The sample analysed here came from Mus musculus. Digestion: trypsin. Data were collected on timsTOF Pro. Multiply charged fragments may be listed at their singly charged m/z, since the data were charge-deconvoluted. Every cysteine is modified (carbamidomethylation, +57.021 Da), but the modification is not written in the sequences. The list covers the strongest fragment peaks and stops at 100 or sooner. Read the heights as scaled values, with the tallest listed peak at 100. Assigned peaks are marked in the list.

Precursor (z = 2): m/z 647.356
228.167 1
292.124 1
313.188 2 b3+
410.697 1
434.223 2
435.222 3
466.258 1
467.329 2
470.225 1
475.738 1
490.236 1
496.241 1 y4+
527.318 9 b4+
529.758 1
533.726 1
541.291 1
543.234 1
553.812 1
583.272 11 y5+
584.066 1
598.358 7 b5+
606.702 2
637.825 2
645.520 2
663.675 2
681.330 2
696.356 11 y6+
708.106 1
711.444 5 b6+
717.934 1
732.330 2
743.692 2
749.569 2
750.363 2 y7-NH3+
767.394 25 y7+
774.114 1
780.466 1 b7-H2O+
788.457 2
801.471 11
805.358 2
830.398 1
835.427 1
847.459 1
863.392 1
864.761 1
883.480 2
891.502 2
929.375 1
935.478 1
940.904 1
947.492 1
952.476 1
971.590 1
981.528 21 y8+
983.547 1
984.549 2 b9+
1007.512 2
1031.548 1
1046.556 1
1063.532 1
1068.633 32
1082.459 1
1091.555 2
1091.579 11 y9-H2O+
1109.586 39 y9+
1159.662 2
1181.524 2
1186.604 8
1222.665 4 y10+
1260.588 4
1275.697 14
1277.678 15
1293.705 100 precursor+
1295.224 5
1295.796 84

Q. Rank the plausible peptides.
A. AIQK(hib)AISEGYK, 90%

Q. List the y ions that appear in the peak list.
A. y4, y5, y6, y7, y8, y9 and y10.

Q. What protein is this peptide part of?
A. Cytidine deaminase (Cda, P56389), residues 70 to 80.

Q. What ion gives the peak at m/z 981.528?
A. m/z 981.528 = y8+; the last 8 residues (KAISEGYK), charge 1+.